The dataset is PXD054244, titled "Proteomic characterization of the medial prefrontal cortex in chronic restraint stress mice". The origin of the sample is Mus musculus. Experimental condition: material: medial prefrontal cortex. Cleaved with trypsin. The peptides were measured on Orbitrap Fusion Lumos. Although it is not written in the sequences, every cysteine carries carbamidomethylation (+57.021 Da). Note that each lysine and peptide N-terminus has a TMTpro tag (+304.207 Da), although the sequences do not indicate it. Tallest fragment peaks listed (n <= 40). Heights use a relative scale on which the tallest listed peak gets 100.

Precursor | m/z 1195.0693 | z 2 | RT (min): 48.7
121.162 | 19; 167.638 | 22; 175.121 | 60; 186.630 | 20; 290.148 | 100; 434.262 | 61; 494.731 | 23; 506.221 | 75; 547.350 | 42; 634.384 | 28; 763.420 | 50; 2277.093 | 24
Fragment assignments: 175.121 = y(1), 290.148 = y(2), 506.221 = y(4), 434.262 = b(1), 547.350 = b(2), 634.384 = b(3), 763.420 = b(4)
Matches:
  ELSEPMEFQYLPDTDDR	0.90
Elemental formula: C98[13C]7H158N22[15N]2O37S
Precursor error: +5.2 ppm
Matched intensity: 79%
Bond coverage: 7 of 16
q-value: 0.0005
Protein: Transcription factor p65 (Rela, Q04207)
Residues: 279-295
Organism: Mus musculus
Stretches of unproven order: P5-D13, T14-D15